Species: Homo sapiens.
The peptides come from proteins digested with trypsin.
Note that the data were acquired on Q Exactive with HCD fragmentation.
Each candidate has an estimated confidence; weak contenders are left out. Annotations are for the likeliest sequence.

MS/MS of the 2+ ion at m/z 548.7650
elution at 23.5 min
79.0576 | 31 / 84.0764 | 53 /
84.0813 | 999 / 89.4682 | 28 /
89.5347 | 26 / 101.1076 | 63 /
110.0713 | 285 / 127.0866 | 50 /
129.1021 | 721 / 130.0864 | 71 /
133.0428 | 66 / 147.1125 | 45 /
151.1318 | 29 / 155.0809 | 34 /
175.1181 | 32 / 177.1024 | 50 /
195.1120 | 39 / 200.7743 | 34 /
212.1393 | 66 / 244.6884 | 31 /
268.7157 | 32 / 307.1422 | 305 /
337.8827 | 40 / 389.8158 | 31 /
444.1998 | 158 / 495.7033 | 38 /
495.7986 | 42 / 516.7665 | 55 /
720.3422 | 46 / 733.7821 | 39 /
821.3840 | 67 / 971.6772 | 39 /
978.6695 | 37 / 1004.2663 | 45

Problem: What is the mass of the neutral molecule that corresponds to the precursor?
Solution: A neutral mass of 1095.515 Da follows from (m/z − 1.00728) × 2.

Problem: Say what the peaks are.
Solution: 147.1125 y1, 307.1422 y2, 444.1998 y3, 720.3422 y5, 821.3840 y6, 129.1021 y1-H2O, 130.0864 y1-NH3, 212.1393 b2-CH4SO, 101.1076 a1, 516.7665 prec-CH4SO 2+, 84.0813 imm. K-NH3, 110.0713 imm. H, 133.0428 imm. C(cam)

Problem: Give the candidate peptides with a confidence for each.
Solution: KM(+15.99)TLYHC(+57.02)K (prob. 0.99)

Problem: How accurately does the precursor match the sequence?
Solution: The error is -4.6 ppm relative to the theoretical m/z of 548.7675.

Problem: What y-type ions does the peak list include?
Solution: y1, y2, y3, y5 and y6.

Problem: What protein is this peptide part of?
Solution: Ribonuclease 4 (RNASE4, P34096), residues 61 to 68.